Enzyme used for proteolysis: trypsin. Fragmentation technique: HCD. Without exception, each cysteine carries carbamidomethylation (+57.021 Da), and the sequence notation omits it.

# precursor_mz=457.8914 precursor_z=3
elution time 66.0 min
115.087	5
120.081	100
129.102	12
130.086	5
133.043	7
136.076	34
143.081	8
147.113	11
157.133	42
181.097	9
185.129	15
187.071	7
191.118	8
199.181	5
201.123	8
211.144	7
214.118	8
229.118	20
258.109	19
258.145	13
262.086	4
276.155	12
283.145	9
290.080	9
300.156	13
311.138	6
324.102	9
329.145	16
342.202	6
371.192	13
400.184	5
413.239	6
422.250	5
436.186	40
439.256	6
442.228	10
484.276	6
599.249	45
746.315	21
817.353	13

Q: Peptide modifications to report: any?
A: No, none to report.

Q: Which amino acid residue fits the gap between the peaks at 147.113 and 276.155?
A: The gap amounts to 129.042; the matching residue is glutamate (E) at residue mass 129.043.

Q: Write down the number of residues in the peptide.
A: 12 amino acid residues.

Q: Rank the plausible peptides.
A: ALLDAAAFYCEK
Certainty: firm, 99%
Alternatives: n/a

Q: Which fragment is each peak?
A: 147.113 = y1, 276.155 = y2, 436.186 = y3, 599.249 = y4, 746.315 = y5, 817.353 = y6, 185.129 = b2, 413.239 = b4, 484.276 = b5, 129.102 = y1-H2O, 130.086 = y1-NH3, 258.145 = y2-H2O, 157.133 = a2, 115.087 = int(AA-CO), 143.081 = int(AA), 187.071 = int(DA), 201.123 = int(LD-CO), 214.118 = int(AAA), 229.118 = int(LD), 258.109 = int(DAA), 262.086 = int(CE-CO), 283.145 = int(FY-CO), 290.080 = int(CE), 300.156 = int(LDA), 311.138 = int(FY), 324.102 = int(YC), 329.145 = int(DAAA), 342.202 = int(LLD), 371.192 = int(LDAA), 120.081 = F immonium, 133.043 = C(cam) immonium, 136.076 = Y immonium

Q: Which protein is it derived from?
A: Formimidoyltransferase-cyclodeaminase (FTCD, O95954), residues 277 to 288.